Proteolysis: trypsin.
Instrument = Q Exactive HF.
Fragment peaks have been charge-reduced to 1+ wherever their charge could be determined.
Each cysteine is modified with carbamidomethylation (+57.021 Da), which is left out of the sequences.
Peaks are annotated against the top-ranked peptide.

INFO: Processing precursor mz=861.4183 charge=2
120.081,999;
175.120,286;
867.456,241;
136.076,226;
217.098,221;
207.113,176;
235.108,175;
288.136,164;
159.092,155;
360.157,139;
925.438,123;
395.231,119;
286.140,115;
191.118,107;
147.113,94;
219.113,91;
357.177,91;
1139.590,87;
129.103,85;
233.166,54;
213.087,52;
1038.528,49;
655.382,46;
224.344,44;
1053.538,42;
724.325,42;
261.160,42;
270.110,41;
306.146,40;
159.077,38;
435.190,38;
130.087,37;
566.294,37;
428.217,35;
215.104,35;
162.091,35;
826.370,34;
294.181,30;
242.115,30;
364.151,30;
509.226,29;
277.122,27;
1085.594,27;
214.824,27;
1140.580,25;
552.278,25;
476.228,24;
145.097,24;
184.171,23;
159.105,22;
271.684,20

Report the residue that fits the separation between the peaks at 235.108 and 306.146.
Gap: 71.038 | Match: alanine (A) | Residue mass: 71.037

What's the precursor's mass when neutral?
1720.822 Da. Working: subtract the proton mass 1.00728 from the m/z, then multiply by 2.

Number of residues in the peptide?
Residues: 14.

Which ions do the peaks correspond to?
Imm-F (120.081), y1-H2O (129.103), y1-NH3 (130.087), y1 (147.113), internal SA (159.077), Imm-W (159.092), a2 (207.113), internal PD (213.087), b2-H2O (217.098), internal FI-CO (233.166), b2 (235.108), internal FI (261.160), b3-H2O (288.136), y2 (294.181), b3 (306.146), internal PDF (360.157), internal TDF (364.151), y3 (395.231), internal ATDF (435.190), y5 (655.382), y7 (867.456), y8 (1053.538)

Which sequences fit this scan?
- FSATDFWPDFITFK, 0.99

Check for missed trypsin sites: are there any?
None.

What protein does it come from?
Peroxisomal-coenzyme A synthetase (SMACR_05543, A0A8S9A068), residues 242 to 255.

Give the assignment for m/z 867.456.
m/z: 867.456 | Ion: y7 | Description: the last 7 residues (PDFITFK), charge 1+

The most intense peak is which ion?
m/z 120.081 is labelled Imm-F, which refers to the immonium ion of phenylalanine.